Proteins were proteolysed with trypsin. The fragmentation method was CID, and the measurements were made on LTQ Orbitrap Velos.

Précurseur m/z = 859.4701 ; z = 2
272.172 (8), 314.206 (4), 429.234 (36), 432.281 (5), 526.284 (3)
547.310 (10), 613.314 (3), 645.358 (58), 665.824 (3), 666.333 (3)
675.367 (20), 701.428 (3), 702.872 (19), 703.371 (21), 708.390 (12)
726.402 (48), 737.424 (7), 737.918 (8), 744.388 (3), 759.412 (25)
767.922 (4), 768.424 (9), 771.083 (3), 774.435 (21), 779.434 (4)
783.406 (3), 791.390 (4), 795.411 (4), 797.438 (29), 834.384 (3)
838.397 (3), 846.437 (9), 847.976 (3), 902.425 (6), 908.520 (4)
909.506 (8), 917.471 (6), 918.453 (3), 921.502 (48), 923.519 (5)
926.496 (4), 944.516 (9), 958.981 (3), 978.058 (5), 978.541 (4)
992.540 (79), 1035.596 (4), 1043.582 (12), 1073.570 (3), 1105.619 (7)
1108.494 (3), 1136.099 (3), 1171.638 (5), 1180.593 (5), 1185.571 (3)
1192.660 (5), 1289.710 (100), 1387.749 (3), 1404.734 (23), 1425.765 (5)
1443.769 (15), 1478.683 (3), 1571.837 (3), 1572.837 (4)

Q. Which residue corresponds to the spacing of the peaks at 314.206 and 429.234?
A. The observed gap, 115.028, agrees with the residue mass of aspartate (D), 115.027.

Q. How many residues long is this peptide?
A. Peptide length = 16 residues.

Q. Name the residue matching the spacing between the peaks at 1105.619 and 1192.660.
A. Spacing 87.041 -> serine (S), residue mass 87.032.

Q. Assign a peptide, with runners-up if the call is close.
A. SLLDPSIAFVQDTIAK (confidence 0.99)

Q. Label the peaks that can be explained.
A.
m/z 432.281: y4
m/z 547.310: y5
m/z 675.367: y6
m/z 774.435: y7
m/z 921.502: y8
m/z 992.540: y9
m/z 1105.619: y10
m/z 1192.660: y11
m/z 1289.710: y12
m/z 645.358: y12^2
m/z 1404.734: y13
m/z 702.872: y13^2
m/z 759.412: y14^2
m/z 314.206: b3
m/z 429.234: b4
m/z 526.284: b5
m/z 613.314: b6
m/z 726.402: b7
m/z 797.438: b8
m/z 944.516: b9
m/z 1043.582: b10
m/z 1171.638: b11
m/z 1571.837: b15
m/z 708.390: b7-H2O
m/z 779.434: b8-H2O
m/z 926.496: b9-H2O
m/z 703.371: y13^2 isotope
m/z 1572.837: b15 isotope

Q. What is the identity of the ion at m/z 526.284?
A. m/z 526.284: b5, the first 5 residues (SLLDP), charge 1+.

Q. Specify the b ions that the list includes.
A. b3, b4, b5, b6, b7, b8, b9, b10, b11 and b15.

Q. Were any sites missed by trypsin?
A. None were missed.